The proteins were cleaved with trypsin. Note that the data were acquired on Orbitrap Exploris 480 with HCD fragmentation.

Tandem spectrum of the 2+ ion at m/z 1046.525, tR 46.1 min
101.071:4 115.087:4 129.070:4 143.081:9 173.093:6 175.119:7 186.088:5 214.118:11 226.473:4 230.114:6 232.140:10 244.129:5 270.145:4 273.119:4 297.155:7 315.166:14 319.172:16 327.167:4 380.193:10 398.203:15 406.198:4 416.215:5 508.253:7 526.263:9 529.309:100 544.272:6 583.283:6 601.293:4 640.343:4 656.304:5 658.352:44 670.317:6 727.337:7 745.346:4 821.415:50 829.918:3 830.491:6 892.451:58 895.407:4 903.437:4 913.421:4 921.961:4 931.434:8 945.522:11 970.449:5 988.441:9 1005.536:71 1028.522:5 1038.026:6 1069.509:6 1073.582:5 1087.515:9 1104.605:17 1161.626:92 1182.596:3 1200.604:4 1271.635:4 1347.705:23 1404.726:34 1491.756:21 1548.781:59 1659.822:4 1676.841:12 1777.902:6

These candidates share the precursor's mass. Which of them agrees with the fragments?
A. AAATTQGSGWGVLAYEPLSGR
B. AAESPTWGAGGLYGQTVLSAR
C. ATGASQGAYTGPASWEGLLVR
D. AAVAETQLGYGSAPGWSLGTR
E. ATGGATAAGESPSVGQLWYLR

A, that is, AAATTQGSGWGVLAYEPLSGR. Ion types: b and y; matched: 27 for A, 2 for B, 3 for C, 2 for D and 5 for E.

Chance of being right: 99%
Fragment ions: 175.119 is y1+; 232.140 is y2+; 319.172 is y3+; 529.309 is y5+; 658.352 is y6+; 821.415 is y7+; 892.451 is y8+; 1005.536 is y9+; 1104.605 is y10+; 1161.626 is y11+; 1347.705 is y12+; 1404.726 is y13+; 1491.756 is y14+; 1548.781 is y15+; 1676.841 is y16+; 143.081 is b2+; 214.118 is b3+; 315.166 is b4+; 416.215 is b5+; 544.272 is b6+; 601.293 is b7+; 745.346 is b9+; 931.434 is b10+; 988.441 is b11+; 1087.515 is b12+; 1200.604 is b13+; 1271.635 is b14+; 640.343 is y6-H2O+; 1659.822 is y16-NH3+; 829.918 is y16-H2O++; 297.155 is b4-H2O+; 398.203 is b5-H2O+; 526.263 is b6-H2O+; 583.283 is b7-H2O+; 670.317 is b8-H2O+; 727.337 is b9-H2O+; 913.421 is b10-H2O+; 1069.509 is b12-H2O+; 1182.596 is b13-H2O+; 115.087 is a2+; 903.437 is a10+; 173.093 is AT internal; 186.088 is QG internal; 230.114 is TQ internal; 244.129 is AAT internal; 273.119 is QGS internal; 101.071 is immonium Q